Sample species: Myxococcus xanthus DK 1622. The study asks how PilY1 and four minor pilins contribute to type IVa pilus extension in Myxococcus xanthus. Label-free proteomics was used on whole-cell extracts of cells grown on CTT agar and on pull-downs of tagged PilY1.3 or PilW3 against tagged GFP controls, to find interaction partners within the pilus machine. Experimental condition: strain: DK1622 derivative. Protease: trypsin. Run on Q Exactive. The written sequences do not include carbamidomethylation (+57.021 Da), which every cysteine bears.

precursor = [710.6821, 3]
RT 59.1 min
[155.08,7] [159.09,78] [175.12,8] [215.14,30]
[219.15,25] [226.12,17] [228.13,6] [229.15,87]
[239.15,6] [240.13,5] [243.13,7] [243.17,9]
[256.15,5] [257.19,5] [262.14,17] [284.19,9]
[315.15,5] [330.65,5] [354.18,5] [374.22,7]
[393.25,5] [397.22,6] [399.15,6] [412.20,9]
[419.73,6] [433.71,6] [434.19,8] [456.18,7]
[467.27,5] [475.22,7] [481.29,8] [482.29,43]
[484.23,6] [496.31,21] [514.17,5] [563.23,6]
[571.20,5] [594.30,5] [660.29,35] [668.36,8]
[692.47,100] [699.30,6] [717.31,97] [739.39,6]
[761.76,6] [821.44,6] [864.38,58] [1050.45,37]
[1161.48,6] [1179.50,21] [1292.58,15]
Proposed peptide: QKAPWQVLEWFGPEGDDK [99%]
Chemical formula: C99H140N24O29
Share of listed intensity explained: 54%
From protein: 5'-nucleotidase family protein (MXAN_2661, Q1D8Z3)
Protein positions: 266-283
Taxon: Myxococcus xanthus
Neutral mass: 2129.024 Da
Order taken from the database: Q1-Q6, G15-D16, D17-K18
Fragment ions:
- 262.14: y2
- 434.19: y4
- 563.23: y5
- 660.29: y6
- 330.65: y6 2+
- 717.31: y7
- 864.38: y8
- 1050.45: y9
- 1179.50: y10
- 1292.58: y11
- 739.39: b6
- 419.73: b7 2+
- 699.30: y7-H2O
- 1161.48: y10-H2O
- 239.15: b2-H2O
- 240.13: b2-NH3
- 594.30: b5-NH3
- 467.27: b8-H2O 2+
- 155.08: internal-GP
- 215.14: internal-LE-CO
- 228.13: internal-QV
- 243.13: internal-LE
- 399.15: internal-PEGD
- 412.20: internal-PWQ
- 159.09: Imm-W